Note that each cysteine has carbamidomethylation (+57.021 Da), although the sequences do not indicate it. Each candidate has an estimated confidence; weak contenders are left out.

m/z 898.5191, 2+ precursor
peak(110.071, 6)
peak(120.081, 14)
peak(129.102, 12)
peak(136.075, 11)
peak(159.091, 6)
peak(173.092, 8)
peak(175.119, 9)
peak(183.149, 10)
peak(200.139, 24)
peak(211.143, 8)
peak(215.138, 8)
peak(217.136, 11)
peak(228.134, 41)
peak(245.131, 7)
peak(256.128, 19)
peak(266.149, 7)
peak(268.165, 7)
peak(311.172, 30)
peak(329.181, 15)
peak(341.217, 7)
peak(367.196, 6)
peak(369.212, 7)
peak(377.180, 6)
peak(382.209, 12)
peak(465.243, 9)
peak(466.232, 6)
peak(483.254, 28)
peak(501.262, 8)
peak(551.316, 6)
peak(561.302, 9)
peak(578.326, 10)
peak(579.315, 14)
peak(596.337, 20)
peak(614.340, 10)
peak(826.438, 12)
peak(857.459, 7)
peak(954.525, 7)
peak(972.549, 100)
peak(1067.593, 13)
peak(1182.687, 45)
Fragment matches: {"y(9)": 972.549, "y(11) +PI": 1182.687, "b(2) +NL": 228.134, "b(3) +T": 329.181, "b(5) +AT": 501.262, "y(1)-H2O": 129.102, "b(3)-H2O": 311.172, "b(4)-H2O": 382.209, "b(5)-H2O": 483.254, "b(6)-H2O": 596.337, "a(2)": 200.139, "TA internal": 173.092, "LP-CO internal": 183.149, "LP internal": 211.143, "LT internal": 215.138, "PPA internal": 266.149, "PPAT internal": 367.196, "TQF internal": 377.180, "immonium F": 120.081}
Best hit: NLTATLPIPPATQFLAK
Probability correct: 90%
Precursor mass error: -0.4 ppm
Bonds covered: 5 of 16
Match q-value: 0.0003

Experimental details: Enzyme: trypsin. The mass spectrometer used for acquisition was Q Exactive. Fragments with a clear isotope pattern were recalculated as singly charged ions.